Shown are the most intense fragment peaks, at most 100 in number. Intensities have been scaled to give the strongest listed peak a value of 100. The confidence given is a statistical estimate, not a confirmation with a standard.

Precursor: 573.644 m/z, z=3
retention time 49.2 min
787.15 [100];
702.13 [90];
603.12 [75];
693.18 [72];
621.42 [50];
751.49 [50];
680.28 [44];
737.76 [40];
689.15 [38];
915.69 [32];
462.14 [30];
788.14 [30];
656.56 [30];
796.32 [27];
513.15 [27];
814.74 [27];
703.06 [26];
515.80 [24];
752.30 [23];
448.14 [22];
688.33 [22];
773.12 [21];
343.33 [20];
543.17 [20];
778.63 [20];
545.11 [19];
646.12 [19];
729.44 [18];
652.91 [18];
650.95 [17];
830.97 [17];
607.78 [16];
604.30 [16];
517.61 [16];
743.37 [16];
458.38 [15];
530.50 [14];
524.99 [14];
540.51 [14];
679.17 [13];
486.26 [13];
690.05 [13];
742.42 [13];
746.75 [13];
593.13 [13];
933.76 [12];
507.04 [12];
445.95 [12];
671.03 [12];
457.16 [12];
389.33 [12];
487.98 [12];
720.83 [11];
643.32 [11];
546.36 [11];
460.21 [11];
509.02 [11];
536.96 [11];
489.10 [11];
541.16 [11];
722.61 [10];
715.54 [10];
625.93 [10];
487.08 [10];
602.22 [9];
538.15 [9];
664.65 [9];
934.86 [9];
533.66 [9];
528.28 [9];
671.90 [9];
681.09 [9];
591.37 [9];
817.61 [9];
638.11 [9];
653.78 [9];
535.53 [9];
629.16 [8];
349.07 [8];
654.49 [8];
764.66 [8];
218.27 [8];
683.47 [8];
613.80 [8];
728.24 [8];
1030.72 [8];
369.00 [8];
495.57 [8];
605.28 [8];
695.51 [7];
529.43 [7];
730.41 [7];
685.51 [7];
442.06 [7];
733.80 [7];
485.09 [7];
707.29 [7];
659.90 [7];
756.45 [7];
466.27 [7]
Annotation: 787.15 b14²⁺, 702.13 b12²⁺, 603.12 b10²⁺, 693.18 b12-H2O²⁺, 621.42 b5, 751.49 b13²⁺, 689.15 y12²⁺, 343.33 b3, 607.78 y11²⁺, 746.75 y13²⁺, 445.95 b7²⁺, 218.27 y2, 495.57 b8²⁺
Proposed peptide: RADYDRLVTNPTVAK
Match confidence: 99%
Monoisotopic mass: 1717.9111 Da
Matched intensity: 31%
Backbone bonds with an ion: 10 of 14
Precursor neutral mass: 1717.910 Da

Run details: Organism(s): Haloferax volcanii. Recorded for this sample: material: cytoplasmic extract, nickel affinity eluate; extract: His6-tag co-affinity isolation, tryptic digest. Digestion of the proteins employed trypsin. The spectra come from LTQ Orbitrap Velos, and fragmentation was by CID. Expect fragment mass errors of up to 0.5 m/z.